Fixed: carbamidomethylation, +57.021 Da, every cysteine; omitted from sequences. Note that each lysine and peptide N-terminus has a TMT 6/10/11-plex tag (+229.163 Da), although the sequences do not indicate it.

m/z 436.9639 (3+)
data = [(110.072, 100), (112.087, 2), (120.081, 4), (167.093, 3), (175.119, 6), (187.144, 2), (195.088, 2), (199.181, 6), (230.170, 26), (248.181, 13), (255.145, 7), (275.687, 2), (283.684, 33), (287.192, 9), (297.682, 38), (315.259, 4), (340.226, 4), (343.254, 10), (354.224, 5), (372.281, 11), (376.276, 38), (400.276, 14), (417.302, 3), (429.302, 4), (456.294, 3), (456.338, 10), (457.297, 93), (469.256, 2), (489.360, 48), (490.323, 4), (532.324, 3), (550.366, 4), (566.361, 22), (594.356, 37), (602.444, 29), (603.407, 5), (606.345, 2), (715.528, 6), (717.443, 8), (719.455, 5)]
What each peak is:
m/z 110.072: imm H
m/z 167.093: int. GH-CO
m/z 195.088: int. GH
m/z 230.170: tag ion
m/z 287.192: b1
m/z 297.682: b4²⁺
m/z 354.224: b5²⁺
m/z 372.281: a2
m/z 376.276: y1
m/z 400.276: b2
m/z 429.302: a3
m/z 457.297: b3
m/z 489.360: y2
m/z 566.361: a4
m/z 594.356: b4
m/z 602.444: y3
m/z 715.528: y4
Rank 1: GIGHLLLK
Match probability: 0.99
Lower-ranked matches: none close
Theoretical neutral mass: 1307.8695 Da; Mass error: +0.3 ppm; Backbone bonds with an ion: 7 of 7; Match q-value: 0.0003; Source protein: D-glutamate cyclase, mitochondrial (Dglucy, Q8BH86); Residues the ladder does not order: none

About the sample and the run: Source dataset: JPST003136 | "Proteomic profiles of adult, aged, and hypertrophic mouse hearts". The sample was prepared from Mus musculus. The sample: strain: C57BL/6J; material: heart left ventricle. Cleaved with trypsin. The peptide ions were fragmented by HCD; the mass spectrometer was Q Exactive.